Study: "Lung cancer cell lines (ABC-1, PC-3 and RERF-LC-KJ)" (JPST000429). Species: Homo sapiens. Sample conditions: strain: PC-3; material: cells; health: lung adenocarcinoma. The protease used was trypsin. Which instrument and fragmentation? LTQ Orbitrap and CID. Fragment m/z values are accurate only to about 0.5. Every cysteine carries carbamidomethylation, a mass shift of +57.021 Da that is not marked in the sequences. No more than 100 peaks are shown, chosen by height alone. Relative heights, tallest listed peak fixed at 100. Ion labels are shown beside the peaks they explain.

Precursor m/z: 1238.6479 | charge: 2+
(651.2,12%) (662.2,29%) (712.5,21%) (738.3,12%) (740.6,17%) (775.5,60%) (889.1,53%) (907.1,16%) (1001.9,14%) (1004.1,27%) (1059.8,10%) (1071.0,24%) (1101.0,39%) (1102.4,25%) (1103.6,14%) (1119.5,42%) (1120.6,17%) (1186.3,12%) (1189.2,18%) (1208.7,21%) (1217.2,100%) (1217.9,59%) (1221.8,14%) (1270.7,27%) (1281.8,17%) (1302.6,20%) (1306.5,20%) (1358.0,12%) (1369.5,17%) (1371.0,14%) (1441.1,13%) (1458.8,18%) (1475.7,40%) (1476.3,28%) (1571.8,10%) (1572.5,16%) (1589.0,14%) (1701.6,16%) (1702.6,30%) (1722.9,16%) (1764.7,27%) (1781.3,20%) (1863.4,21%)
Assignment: no peptide assigned